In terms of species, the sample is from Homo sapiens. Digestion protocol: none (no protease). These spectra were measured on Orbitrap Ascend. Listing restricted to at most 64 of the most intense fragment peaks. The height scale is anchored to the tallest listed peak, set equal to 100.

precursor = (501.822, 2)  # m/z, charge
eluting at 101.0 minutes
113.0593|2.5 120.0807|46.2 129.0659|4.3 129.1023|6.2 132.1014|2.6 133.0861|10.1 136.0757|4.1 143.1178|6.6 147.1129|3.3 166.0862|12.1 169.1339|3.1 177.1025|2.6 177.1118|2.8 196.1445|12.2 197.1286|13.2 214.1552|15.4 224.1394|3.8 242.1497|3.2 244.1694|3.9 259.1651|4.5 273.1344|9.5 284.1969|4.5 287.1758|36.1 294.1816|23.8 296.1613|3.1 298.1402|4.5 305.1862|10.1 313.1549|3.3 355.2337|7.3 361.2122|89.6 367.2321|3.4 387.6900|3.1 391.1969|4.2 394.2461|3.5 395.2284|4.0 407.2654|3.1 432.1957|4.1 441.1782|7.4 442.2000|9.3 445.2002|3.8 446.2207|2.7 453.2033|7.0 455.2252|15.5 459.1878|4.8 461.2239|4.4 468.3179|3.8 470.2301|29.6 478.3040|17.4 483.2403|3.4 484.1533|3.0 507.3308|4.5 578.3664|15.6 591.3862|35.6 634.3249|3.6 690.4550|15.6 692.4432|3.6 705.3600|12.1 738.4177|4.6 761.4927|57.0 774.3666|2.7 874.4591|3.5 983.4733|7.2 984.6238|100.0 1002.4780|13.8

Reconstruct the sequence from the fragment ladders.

Neutral mass 1001.629 Da (precursor m/z 501.822, 2+).

Reading from the C-terminal end, the y series starts at water plus a proton (19.018):
y1 147.1129: +128.0951 = K
y2 294.1816: +147.0687 = F
y3 407.2654: +113.0838 = L/I
y4 478.3040: +71.0386 = A
y5 591.3862: +113.0822 = L/I
y6 690.4550: +99.0688 = V
y7 761.4927: +71.0377 = A
Gap between the last y ion and the whole peptide (MH+): 241.14 = a mass that would fit L/I + Q

These singly charged ions give only part of the sequence: (241.14 Da)AVLALFK. I and L are not distinguished.

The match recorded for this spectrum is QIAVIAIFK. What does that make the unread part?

- QI: calculated 241.143, observed 241.14
The peptide's calculated mass is 1001.627 Da.

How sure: near certain
Interpreted peaks:
F immonium	120.0807
y1-H2O	129.1023
y1	147.1129
a2	214.1552
b2-H2O	224.1394
b2	242.1497
internal IAV	284.1969
y2	294.1816
b3-NH3	296.1613
internal AVIA	355.2337
b4-H2O	394.2461
b4-NH3	395.2284
y3	407.2654
y4	478.3040
b5-H2O	507.3308
b6-H2O	578.3664
y5	591.3862
y6	690.4550
y7	761.4927